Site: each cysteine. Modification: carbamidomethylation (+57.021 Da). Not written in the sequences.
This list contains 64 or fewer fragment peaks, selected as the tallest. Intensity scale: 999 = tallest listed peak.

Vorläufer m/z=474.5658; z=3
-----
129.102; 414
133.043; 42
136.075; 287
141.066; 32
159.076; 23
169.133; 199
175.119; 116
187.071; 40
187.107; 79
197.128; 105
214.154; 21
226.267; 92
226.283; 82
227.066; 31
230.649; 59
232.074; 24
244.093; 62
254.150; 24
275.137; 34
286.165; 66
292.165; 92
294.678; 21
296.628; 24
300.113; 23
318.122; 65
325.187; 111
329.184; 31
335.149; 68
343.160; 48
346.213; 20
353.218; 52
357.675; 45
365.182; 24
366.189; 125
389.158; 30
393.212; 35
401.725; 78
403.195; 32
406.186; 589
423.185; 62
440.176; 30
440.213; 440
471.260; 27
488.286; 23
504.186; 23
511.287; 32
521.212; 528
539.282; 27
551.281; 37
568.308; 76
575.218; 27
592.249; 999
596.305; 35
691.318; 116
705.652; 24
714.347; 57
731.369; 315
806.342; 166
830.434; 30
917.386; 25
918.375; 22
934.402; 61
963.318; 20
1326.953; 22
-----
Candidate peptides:
#1 YKPVQDVADACR [99%]
Modified residues: only the fixed ones; Formula: C60H96N18O20S; Calculated mass: 1420.6769 Da; Precursor mass error: -0.9 ppm; Matched intensity: 76%; Bonds covered: 9 of 11
Ions assigned: 175.119 [y1 +R], 335.149 [y2 +C], 406.186 [y3 +A], 521.212 [y4 +D], 592.249 [y5 +A], 296.628 [y5^2+], 691.318 [y6 +V], 806.342 [y7 +D], 934.402 [y8 +Q], 292.165 [b2 +YK], 488.286 [b4 +PV], 731.369 [b6 +QD], 366.189 [b6^2+], 830.434 [b7 +V], 318.122 [y2-17], 389.158 [y3-17], 504.186 [y4-17], 575.218 [y5-17], 275.137 [b2-17], 471.260 [b4-17], 714.347 [b6-17], 357.675 [b6-17^2+], 159.076 [int(AD-28)], 169.133 [int(PV-28)], 187.071 [int(AD)], 197.128 [int(PV)], 232.074 [int(AC)], 244.093 [int(QD)], 325.187 [int(PVQ)], 343.160 [int(VQD)], 440.213 [int(PVQD)], 539.282 [int(PVQDV)], 133.043 [imm(C(cam))], 136.075 [imm(Y)]

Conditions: Species listed for the study: Synechocystis sp. PCC 6803 and Chlamydomonas reinhardtii. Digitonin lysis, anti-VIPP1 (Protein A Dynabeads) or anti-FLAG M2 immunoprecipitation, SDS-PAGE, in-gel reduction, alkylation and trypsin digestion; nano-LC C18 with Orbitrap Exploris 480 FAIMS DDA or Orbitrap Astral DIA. Recorded for this sample: extract: co-immunoprecipitation eluate, in-gel trypsin digest. Proteolysis: trypsin. Frag. method: HCD.